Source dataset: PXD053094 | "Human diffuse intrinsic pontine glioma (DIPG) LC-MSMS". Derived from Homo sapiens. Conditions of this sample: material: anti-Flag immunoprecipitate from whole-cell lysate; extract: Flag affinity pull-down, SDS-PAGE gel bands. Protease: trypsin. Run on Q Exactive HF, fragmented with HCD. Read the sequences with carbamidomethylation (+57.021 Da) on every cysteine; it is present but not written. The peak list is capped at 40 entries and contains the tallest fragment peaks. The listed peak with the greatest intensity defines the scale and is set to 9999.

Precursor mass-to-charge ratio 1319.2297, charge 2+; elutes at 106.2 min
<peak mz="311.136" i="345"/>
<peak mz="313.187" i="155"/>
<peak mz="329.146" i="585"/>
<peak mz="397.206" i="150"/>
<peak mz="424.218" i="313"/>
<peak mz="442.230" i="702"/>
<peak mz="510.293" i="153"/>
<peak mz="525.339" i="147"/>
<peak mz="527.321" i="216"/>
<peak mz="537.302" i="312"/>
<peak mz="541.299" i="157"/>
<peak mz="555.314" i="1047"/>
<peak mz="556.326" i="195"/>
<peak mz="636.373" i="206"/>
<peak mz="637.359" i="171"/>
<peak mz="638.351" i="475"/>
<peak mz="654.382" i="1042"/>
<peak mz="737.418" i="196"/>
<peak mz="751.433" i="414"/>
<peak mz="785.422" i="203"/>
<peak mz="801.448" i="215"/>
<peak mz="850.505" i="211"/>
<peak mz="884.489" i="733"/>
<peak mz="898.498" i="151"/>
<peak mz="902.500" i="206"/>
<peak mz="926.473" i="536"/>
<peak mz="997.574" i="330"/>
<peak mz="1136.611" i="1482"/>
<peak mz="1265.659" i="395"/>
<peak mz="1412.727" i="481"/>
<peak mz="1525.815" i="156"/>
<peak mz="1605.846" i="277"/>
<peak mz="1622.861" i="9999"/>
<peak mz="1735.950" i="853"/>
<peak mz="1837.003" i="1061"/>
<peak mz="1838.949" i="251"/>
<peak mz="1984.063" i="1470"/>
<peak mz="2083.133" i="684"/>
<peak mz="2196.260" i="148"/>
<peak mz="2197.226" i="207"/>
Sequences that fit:
1) EAQLLVFTIPIFEPLPSQYYIR (confidence 99%)
Calculated mass: 2636.4254 Da
Mass error: +7.4 ppm
Protein: Activating signal cointegrator 1 complex subunit 3 (ASCC3, Q8N3C0)
Protein positions: 1249-1270
Precursor neutral mass: 2636.445 Da
Order not shown by the fragments: E1-Q3, P14-L15, P16-R22
Assignments: b3-H2O (311.136) | int. AQL (313.187) | b3 (329.146) | b4-H2O (424.218) | b4 (442.230) | a5 (527.321) | b5-H2O (537.302) | b5 (555.314) | b6-H2O (636.373) | b6-NH3 (637.359) | b6 (654.382) | b7 (801.448) | b8-H2O (884.489) | b8 (902.500) | y7 (926.473) | b9-H2O (997.574) | y9 (1136.611) | y10 (1265.659) | y11 (1412.727) | y12 (1525.815) | y13-NH3 (1605.846) | y13 (1622.861) | y14 (1735.950) | y15 (1837.003) | y16 (1984.063) | y17 (2083.133)